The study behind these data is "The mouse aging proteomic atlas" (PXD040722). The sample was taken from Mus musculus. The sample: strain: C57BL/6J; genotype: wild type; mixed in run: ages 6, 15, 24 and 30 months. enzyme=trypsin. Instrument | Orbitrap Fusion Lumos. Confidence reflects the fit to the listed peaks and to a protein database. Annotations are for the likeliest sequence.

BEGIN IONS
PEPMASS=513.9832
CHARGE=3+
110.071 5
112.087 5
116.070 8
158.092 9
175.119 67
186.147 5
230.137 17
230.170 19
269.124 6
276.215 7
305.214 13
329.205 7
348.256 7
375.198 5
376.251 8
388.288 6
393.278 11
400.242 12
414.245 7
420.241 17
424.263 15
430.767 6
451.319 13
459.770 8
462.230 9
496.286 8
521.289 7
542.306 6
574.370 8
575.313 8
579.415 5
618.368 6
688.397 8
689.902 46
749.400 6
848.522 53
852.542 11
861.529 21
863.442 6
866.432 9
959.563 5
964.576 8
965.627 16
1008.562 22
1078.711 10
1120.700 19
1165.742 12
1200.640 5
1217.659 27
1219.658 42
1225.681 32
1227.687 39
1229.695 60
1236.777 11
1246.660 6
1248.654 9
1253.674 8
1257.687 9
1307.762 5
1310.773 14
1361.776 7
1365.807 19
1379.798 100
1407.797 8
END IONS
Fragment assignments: 175.119 -> y1 | 375.198 -> y3 | 462.230 -> y4 | 575.313 -> y5 | 688.397 -> y6 | 230.137 -> y6 3+ | 1120.700 -> y7 | 420.241 -> b1 | 852.542 -> b2 | 965.627 -> b3 | 1078.711 -> b4 | 1165.742 -> b5 | 1236.777 -> b6 | 158.092 -> y1-NH3 | 574.370 -> b5-H2O 2+ | 112.087 -> Imm-R-NH3 | 305.214 -> whole tag
Sequences that fit: {"[TMTpro]-DK[TMTpro]LLSAER": "99%"}
Formula: C55[13C]14H120N14[15N]4O20; Calculated monoisotopic mass: 1538.9277 Da; Precursor mass error: +0.0 ppm; Bonds covered: 7 of 7; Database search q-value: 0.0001; Source protein: Plectin (Plec, Q9QXS1); Residues: 4146-4153; Organism: Mus musculus; Neutral mass: 1538.928 Da; Order not fixed by the main ion series: none